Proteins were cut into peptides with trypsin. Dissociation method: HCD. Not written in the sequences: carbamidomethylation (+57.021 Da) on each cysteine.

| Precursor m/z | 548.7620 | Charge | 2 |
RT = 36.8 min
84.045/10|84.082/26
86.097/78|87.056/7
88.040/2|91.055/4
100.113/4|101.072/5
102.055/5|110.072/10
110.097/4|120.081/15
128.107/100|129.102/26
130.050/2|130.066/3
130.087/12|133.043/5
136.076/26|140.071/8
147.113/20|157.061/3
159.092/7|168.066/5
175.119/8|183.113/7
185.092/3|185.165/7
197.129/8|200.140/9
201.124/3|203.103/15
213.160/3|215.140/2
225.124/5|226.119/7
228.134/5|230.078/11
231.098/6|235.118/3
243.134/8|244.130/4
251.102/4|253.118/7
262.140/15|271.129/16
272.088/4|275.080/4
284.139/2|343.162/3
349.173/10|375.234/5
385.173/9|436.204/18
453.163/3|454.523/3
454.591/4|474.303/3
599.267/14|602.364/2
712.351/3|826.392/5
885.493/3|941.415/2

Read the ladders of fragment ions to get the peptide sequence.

Precursor: m/z 548.7620; charge: 2+; neutral mass: 1095.509 Da.

y series from the C-terminal end, starting value H2O + H+ (19.018):
y1 147.113: +128.095 = K
y2 262.140: +115.027 = D
y3 349.173: +87.033 = S
y4 436.204: +87.031 = S
y5 599.267: +163.063 = Y
y6 712.351: +113.084 = L/I
y7 826.392: +114.041 = N
y8 941.415: +115.023 = D
From the final y ion to the full peptide (MH+): 155.10 = L/I with the terminal +42.01

Series: b; read from: N-terminus; start: a proton (1.007):
b 271.129: +270.122 = a stretch that the mass alone does not identify
b 385.173: +114.044 = N

The assignment is (ac)-LDNIYSSDK, and calculation gives its mass as 1095.508 Da. Caveat: nothing in these steps tells L from I.

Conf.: confident, 99%
Interpreted peaks: 84.082: K-NH3 immonium | 86.097: L/I immonium | 87.056: N immonium | 88.040: D immonium | 128.107: a1 | 129.102: y1-H2O | 130.087: y1-NH3 | 136.076: Y immonium | 147.113: y1 | 200.140: int. NI-CO | 228.134: int. NI | 230.078: int. DN | 243.134: a2 | 244.130: y2-H2O | 251.102: int. YS | 253.118: b2-H2O | 262.140: y2 | 271.129: b2 | 343.162: int. DNI | 349.173: y3 | 385.173: b3 | 436.204: y4 | 453.163: int. YSSD | 599.267: y5 | 712.351: y6 | 826.392: y7 | 941.415: y8